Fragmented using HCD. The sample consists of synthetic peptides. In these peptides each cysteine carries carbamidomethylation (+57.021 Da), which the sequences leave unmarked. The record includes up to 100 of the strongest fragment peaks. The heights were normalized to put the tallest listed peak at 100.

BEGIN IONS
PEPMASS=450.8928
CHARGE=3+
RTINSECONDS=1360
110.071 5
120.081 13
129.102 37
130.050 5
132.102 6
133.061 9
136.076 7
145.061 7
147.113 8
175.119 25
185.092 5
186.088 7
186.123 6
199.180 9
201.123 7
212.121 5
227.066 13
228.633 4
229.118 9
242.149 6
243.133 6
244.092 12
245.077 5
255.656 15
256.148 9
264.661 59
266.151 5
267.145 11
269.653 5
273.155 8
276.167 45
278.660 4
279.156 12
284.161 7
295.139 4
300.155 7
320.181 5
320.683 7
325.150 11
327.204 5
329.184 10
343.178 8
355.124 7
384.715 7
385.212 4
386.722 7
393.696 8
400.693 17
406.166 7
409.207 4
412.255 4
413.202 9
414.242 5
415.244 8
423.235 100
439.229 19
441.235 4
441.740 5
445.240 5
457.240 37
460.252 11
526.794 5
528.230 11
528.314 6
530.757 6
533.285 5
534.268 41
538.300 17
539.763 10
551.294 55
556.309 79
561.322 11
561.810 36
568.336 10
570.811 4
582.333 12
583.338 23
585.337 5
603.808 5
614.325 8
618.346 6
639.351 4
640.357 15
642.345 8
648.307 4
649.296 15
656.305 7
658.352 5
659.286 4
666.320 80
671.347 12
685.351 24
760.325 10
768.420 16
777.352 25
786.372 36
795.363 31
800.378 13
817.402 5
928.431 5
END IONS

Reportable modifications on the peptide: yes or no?
No, nothing to report.

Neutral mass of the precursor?
It is 1349.657 Da, since (m/z − 1.00728) × 3 gives that value.

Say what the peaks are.
- imm F, 120.081
- b2, 145.061
- y1, 175.119
- int. PS, 185.092
- int. GK, 186.123
- int. VE-28, 201.123
- y3(2+), 212.121
- int. ED-18, 227.066
- int. VE, 229.118
- int. DQ, 244.092
- int. ED, 245.077
- int. PSV-18, 266.151
- y4-18(2+), 267.145
- b6-18(2+), 269.653
- b3, 273.155
- y2, 276.167
- b6(2+), 278.660
- int. PSV, 284.161
- y5-17(2+), 325.150
- b7(2+), 343.178
- b8(2+), 400.693
- int. KPSV, 412.255
- int. PSVE, 413.202
- y3, 423.235
- b5-18, 439.229
- b5, 457.240
- int. PSVED, 528.230
- a6, 528.314
- y9-18(2+), 530.757
- y4-18, 533.285
- y4-17, 534.268
- b6-18, 538.300
- y9(2+), 539.763
- y4, 551.294
- b6, 556.309
- y10(2+), 603.808
- y5-18, 648.307
- y5-17, 649.296
- y5, 666.320
- b7, 685.351
- y6-18, 777.352
- y6, 795.363
- b8, 800.378
- b9, 928.431

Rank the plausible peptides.
SGKPSVEDQFTR
Probability correct: 99%
Not ruled out: none

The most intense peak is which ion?
The peak at m/z 423.235 belongs to y3, i.e. the last 3 residues (FTR), charge 1+.

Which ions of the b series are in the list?
b2, b3, b5, b6, b7, b8 and b9.

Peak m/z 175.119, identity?
For m/z 175.119, the assignment is y1: the last residue (R), charge 1+.